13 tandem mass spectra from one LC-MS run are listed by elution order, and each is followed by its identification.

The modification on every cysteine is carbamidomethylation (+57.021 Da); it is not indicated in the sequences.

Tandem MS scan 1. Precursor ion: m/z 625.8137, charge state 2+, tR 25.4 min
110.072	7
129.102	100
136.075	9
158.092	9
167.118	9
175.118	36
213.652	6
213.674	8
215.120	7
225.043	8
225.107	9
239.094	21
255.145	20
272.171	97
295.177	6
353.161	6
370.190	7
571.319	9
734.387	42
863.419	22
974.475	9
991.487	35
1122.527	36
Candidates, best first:
1) KMQEYGLEPR (prob. 99%)
Fragment matches:
175.118	y1
272.171	y2
571.319	y5
734.387	y6
863.419	y7
991.487	y8
1122.527	y9
158.092	y1-NH3
255.145	y2-NH3
974.475	y8-NH3
370.190	b3-H2O
136.075	imm. Y

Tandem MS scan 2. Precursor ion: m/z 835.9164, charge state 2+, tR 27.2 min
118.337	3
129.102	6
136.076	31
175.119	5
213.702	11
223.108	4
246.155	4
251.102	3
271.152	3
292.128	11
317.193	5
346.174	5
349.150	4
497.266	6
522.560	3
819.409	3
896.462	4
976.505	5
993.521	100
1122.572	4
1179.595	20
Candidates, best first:
1) ISYQGEPGANSHLAAR (prob. 90%)
Fragment matches:
175.119	y1
246.155	y2
317.193	y3
896.462	y9
993.521	y10
497.266	y10^2
1122.572	y11
1179.595	y12
976.505	y10-NH3
346.174	b3-H2O
223.108	int SY-CO
251.102	int SY
292.128	int YQ
349.150	int YQG
136.076	imm. Y

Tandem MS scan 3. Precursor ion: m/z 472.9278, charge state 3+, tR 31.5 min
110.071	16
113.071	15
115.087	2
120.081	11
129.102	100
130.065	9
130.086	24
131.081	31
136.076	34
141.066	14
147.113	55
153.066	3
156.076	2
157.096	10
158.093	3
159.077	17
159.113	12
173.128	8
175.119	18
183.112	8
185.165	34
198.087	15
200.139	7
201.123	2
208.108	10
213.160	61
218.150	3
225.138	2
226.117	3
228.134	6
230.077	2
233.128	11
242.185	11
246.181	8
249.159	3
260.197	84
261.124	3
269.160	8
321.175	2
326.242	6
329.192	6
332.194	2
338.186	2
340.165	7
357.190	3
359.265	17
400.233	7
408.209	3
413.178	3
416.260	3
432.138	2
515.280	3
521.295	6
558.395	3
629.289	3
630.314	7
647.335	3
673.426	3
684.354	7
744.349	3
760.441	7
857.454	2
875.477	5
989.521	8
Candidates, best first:
1) GTGVLNDSDAKIVK (prob. 99%)
Fragment matches:
147.113	y1
246.181	y2
359.265	y3
558.395	y5
673.426	y6
875.477	y8
989.521	y9
159.077	b2
744.349	b8
129.102	y1-H2O
130.086	y1-NH3
141.066	b2-H2O
198.087	b3-H2O
131.081	a2
432.138	int NDSD

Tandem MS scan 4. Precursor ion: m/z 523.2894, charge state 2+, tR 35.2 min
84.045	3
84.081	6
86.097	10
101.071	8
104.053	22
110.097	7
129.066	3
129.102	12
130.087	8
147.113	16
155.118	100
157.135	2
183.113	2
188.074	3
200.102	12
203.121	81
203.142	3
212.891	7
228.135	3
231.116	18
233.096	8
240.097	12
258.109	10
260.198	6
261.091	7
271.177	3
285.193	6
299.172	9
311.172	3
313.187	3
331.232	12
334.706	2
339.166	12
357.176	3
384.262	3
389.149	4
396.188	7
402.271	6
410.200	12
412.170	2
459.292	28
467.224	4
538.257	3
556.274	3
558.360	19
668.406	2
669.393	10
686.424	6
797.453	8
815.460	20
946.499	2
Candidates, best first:
1) VMEQVGAAIK (prob. 99%)
Fragment matches:
147.113	y1
260.198	y2
331.232	y3
402.271	y4
459.292	y5
558.360	y6
686.424	y7
815.460	y8
946.499	y9
231.116	b2
129.102	y1-H2O
130.087	y1-NH3
384.262	y4-H2O
669.393	y7-NH3
797.453	y8-H2O
203.121	a2
129.066	int GA
200.102	int GAA
228.135	int QV
233.096	int ME-CO
240.097	int EQ-H2O
258.109	int EQ
261.091	int ME
299.172	int VGAA
313.187	int GAAI
339.166	int EQV-H2O
357.176	int EQV
389.149	int MEQ
84.045	imm. E-H2O
84.081	imm. K-NH3
86.097	imm. L/I
101.071	imm. Q
104.053	imm. M

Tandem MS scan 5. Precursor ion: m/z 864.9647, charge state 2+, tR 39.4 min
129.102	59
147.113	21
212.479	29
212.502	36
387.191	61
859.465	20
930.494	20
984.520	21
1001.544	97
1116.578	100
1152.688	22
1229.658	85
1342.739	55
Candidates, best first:
1) LSGELLDAANNRGTAVK (prob. 90%)
Fragment matches:
147.113	y1
859.465	y8
930.494	y9
1001.544	y10
1116.578	y11
1229.658	y12
1342.739	y13
387.191	b4
129.102	y1-H2O
984.520	y10-NH3

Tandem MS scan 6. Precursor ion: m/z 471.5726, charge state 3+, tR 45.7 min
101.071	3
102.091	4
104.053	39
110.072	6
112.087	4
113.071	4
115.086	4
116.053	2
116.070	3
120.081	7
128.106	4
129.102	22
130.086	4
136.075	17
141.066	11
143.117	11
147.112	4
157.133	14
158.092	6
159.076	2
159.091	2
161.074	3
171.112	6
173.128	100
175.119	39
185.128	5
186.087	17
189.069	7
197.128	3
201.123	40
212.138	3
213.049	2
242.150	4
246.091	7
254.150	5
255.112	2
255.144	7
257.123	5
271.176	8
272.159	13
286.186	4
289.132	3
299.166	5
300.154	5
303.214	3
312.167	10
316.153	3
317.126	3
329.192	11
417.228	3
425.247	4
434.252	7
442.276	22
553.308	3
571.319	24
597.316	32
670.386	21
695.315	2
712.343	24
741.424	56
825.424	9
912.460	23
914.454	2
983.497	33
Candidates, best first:
1) MGGAIASIDYMKR (prob. 99%)
Fragment matches:
175.119	y1
303.214	y2
434.252	y3
597.316	y4
712.343	y5
825.424	y6
912.460	y7
983.497	y8
189.069	b2
246.091	b3
317.126	b4
158.092	y1-NH3
286.186	y2-NH3
417.228	y3-NH3
695.315	y5-NH3
161.074	a2
289.132	a4
186.087	int GGA
242.150	int GAI
254.150	int IAS-H2O
272.159	int IAS
316.153	int SID
104.053	imm. M
112.087	imm. R-NH3
136.075	imm. Y

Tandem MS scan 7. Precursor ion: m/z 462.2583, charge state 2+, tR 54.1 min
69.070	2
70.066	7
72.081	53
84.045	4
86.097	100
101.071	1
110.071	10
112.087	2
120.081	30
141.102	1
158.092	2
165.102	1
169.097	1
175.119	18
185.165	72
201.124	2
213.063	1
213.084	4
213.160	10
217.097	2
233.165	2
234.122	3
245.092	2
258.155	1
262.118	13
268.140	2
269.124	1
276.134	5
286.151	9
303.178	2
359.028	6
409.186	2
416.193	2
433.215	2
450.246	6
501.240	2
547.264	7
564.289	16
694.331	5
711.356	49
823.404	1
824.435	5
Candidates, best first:
1) VIFNFQR (prob. 99%)
Fragment matches:
175.119	y1
303.178	y2
450.246	y3
564.289	y4
711.356	y5
824.435	y6
213.160	b2
158.092	y1-NH3
286.151	y2-NH3
433.215	y3-NH3
547.264	y4-NH3
694.331	y5-NH3
185.165	a2
234.122	int FN-CO
262.118	int FN
276.134	int FQ
409.186	int FNF
72.081	imm. V
84.045	imm. Q-NH3
86.097	imm. L/I
101.071	imm. Q
112.087	imm. R-NH3
120.081	imm. F

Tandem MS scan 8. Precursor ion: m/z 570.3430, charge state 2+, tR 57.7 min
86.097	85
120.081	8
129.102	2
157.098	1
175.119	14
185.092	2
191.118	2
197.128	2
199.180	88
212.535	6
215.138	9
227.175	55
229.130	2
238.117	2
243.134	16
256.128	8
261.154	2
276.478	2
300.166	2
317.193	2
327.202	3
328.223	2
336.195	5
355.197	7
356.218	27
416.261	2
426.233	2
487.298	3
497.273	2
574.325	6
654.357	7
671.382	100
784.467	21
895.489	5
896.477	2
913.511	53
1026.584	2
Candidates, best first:
1) IIELPSAVAAR (prob. 99%)
Fragment matches:
175.119	y1
317.193	y3
416.261	y4
487.298	y5
574.325	y6
671.382	y7
336.195	y7^2
784.467	y8
913.511	y9
1026.584	y10
227.175	b2
356.218	b3
229.130	y2-NH3
300.166	y3-NH3
654.357	y7-NH3
896.477	y9-NH3
199.180	a2
328.223	a3
157.098	int PS-CO
185.092	int PS
215.138	int IE-CO
238.117	int PSA-H2O
243.134	int IE
256.128	int PSA
355.197	int PSAV
426.233	int PSAVA
497.273	int PSAVAA
86.097	imm. L/I

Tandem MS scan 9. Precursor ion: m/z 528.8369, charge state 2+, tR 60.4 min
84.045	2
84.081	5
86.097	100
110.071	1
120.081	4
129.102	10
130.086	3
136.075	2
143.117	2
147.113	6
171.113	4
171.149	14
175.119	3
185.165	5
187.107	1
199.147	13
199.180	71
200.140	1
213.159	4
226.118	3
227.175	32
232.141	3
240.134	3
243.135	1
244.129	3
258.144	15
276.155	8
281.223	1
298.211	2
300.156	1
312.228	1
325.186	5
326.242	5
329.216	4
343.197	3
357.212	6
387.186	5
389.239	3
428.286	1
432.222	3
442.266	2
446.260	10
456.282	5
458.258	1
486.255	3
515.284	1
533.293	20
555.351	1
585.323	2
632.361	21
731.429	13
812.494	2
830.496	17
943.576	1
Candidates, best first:
1) LIVVVSGLEK (prob. 99%)
Fragment matches:
147.113	y1
276.155	y2
389.239	y3
446.260	y4
533.293	y5
632.361	y6
731.429	y7
830.496	y8
943.576	y9
227.175	b2
326.242	b3
129.102	y1-H2O
130.086	y1-NH3
258.144	y2-H2O
515.284	y5-H2O
357.212	y7-H2O^2
812.494	y8-H2O
199.180	a2
143.117	int GL-CO
171.113	int GL
185.165	int IV-CO
187.107	int VS
213.159	int IV
226.118	int VSG-H2O
243.135	int LE
244.129	int VSG
298.211	int VVV
300.156	int GLE
312.228	int IVV
343.197	int VVSG
387.186	int SGLE
84.045	imm. E-H2O
84.081	imm. K-NH3
86.097	imm. L/I

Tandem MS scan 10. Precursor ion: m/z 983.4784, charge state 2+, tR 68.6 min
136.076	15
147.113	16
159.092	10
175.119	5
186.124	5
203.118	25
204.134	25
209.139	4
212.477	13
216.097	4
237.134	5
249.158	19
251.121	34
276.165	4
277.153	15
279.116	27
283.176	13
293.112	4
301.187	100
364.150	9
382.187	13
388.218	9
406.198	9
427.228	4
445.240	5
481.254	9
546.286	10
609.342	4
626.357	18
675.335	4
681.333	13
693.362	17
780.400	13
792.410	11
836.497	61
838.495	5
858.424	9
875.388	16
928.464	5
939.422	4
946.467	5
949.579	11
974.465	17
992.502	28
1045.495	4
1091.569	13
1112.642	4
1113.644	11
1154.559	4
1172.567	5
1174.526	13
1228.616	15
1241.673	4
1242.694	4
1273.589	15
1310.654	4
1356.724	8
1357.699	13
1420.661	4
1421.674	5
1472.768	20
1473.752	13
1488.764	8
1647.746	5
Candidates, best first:
1) FMSQPFHVAEVFTGSPGK (prob. 99%)
Fragment matches:
147.113	y1
204.134	y2
301.187	y3
388.218	y4
445.240	y5
546.286	y6
693.362	y7
792.410	y8
992.502	y10
1091.569	y11
1228.616	y12
1472.768	y14
279.116	b2
875.388	b7
974.465	b8
1045.495	b9
1174.526	b10
1273.589	b11
1420.661	b12
186.124	y2-H2O
283.176	y3-H2O
427.228	y5-H2O
675.335	y7-H2O
1357.699	y13-H2O
1647.746	b15-H2O
251.121	a2
209.139	int HV-CO
216.097	int SQ
237.134	int HV
382.187	int PFH
481.254	int PFHV
681.333	int PFHVAE
1421.674	b12 iso1

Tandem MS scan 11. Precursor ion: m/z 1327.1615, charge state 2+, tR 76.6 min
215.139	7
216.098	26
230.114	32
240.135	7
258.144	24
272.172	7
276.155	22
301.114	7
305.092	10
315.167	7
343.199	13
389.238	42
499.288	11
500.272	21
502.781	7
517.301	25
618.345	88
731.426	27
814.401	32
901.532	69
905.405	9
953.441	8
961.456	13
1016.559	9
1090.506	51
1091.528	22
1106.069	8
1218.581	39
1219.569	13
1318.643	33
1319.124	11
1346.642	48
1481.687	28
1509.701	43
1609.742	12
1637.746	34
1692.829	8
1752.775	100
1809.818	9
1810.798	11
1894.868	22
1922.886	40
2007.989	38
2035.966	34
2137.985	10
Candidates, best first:
1) TNVEVRDFEQQYQDGLITQLEK (prob. 99%)
Fragment matches:
276.155	y2
389.238	y3
517.301	y4
618.345	y5
731.426	y6
901.532	y8
1016.559	y9
1692.829	y14
216.098	b2
315.167	b3
814.401	b7
961.456	b8
1090.506	b9
1218.581	b10
1346.642	b11
1509.701	b12
1637.746	b13
1752.775	b14
1809.818	b15
905.405	b15^2
1922.886	b16
2035.966	b17
258.144	y2-H2O
499.288	y4-H2O
500.272	y4-NH3
953.441	b16-NH3^2
1318.643	prec-NH3^2
215.139	int IT
230.114	int TQ
301.114	int QDG
343.199	int ITQ

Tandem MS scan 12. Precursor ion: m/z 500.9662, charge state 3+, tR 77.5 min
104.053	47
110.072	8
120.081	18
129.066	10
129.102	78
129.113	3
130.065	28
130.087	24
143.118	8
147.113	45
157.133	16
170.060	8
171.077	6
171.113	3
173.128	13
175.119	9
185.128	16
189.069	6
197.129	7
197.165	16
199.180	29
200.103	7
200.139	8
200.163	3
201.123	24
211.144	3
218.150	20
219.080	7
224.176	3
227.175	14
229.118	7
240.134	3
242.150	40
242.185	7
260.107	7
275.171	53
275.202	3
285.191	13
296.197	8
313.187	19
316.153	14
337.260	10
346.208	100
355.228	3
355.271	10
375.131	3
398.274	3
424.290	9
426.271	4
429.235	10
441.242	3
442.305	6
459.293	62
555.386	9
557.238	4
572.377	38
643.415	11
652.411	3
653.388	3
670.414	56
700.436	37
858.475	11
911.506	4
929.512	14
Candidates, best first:
1) KLLSLDMGALIAGAK (prob. 99%)
Fragment matches:
147.113	y1
218.150	y2
275.171	y3
346.208	y4
459.293	y5
572.377	y6
643.415	y7
700.436	y8
242.185	b2
355.271	b3
442.305	b4
555.386	b5
670.414	b6
858.475	b8
929.512	b9
129.102	y1-H2O
130.087	y1-NH3
200.139	y2-H2O
201.123	y2-NH3
224.176	b2-H2O
337.260	b3-H2O
424.290	b4-H2O
653.388	b6-NH3
911.506	b9-H2O
129.066	int GA
157.133	int AL-CO
185.128	int AL
189.069	int MG
199.180	int LL-CO
200.103	int AGA
227.175	int LL
229.118	int LD
242.150	int GAL
260.107	int MGA
313.187	int IAGA
375.131	int DMGA
429.235	int LSLD
104.053	imm. M

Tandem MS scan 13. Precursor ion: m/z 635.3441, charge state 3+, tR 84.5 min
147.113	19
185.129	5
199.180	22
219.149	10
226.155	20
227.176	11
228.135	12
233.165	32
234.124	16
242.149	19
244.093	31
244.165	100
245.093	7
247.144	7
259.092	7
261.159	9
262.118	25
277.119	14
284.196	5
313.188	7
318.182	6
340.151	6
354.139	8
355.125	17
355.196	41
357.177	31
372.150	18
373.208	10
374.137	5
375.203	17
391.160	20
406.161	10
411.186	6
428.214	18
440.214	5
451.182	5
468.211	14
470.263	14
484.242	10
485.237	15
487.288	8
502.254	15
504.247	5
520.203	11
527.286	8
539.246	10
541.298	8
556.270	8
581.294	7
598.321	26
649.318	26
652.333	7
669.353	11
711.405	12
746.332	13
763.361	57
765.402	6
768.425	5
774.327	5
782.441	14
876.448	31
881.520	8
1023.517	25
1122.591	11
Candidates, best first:
1) ILQDQLAVFINFEEPK (prob. 99%)
Fragment matches:
147.113	y1
244.165	y2
373.208	y3
502.254	y4
649.318	y5
763.361	y6
876.448	y7
1023.517	y8
1122.591	y9
227.176	b2
470.263	b4
598.321	b5
711.405	b6
782.441	b7
881.520	b8
226.155	y2-H2O
355.196	y3-H2O
484.242	y4-H2O
746.332	y6-NH3
581.294	b5-NH3
199.180	a2
185.129	int LA
219.149	int VF-CO
228.135	int IN
233.165	int FI-CO
234.124	int NF-CO
242.149	int LQ
244.093	int QD
247.144	int VF
259.092	int EE
261.159	int FI
262.118	int NF
277.119	int FE
284.196	int LAV
313.188	int QLA
318.182	int AVF
357.177	int LQD
372.150	int QDQ
375.203	int FIN
391.160	int NFE
406.161	int FEE
428.214	int DQLA
485.237	int LQDQ
504.247	int INFE
520.203	int NFEE

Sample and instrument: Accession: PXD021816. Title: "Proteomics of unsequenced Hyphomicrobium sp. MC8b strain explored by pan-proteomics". The sample comes from Hyphomicrobium sp. MC8b. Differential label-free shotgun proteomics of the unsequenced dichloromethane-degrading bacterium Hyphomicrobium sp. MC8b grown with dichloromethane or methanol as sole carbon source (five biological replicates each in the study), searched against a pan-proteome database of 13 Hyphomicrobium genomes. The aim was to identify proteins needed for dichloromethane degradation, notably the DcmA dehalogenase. Recorded for this sample: strain: MC8b; material: cells; medium: mineral minimal medium; time: exponential phase; genome: PRJEB40967. The digest was prepared with trypsin. Measurements were performed with Q Exactive HF as the instrument.